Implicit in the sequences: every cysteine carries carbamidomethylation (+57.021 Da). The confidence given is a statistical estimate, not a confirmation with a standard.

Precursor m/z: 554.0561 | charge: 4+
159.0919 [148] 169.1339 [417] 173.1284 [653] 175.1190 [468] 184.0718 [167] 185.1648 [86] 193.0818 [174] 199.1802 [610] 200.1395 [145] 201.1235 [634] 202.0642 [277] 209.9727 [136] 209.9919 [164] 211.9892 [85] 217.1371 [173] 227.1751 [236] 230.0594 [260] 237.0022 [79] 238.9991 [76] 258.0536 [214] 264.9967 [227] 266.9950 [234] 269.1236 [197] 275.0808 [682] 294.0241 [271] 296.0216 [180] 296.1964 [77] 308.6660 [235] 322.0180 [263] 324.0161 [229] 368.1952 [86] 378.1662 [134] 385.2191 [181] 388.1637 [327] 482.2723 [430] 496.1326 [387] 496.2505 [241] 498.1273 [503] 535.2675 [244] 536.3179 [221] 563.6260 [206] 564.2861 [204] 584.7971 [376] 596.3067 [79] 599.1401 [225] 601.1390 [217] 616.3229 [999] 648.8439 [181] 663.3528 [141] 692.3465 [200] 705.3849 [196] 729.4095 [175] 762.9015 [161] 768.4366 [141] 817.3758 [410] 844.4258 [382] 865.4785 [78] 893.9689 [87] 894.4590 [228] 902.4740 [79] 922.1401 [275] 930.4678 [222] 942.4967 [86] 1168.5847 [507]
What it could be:
1. LLSLVYDIKPELHQNFRQ - 99%
Modified residues: none | Share of listed intensity explained: 21% | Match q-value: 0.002 | Protein: V-type proton ATPase subunit G (NEMVEDRAFT_v1g191954, A7SP62) | Location: 99-116 | Taxon: Nematostella vectensis | Observed mass: 2212.195 Da | Stretches of unproven order: S3-L4, P10-E11, L12-H13, N15-Q18
Fragment ions: 199.1802 = a2, 227.1751 = b2, 296.1964 = b3-H2O, 378.1662 = int(VYD), 564.2861 = y4, 584.7971 = y9^2, 596.3067 = y14^3, 648.8439 = y10^2, 692.3465 = y5, 705.3849 = y11^2, 762.9015 = y12^2, 844.4258 = y13^2, 893.9689 = y14^2, 942.4967 = y7, 1168.5847 = y9

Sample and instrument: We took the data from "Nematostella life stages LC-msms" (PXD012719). The sample was sourced from Nematostella vectensis. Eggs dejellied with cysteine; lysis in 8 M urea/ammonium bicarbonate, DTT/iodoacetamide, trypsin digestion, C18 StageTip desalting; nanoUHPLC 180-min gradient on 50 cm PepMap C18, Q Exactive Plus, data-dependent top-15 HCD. Digestion of the proteins employed trypsin. Fragmentation mode: HCD.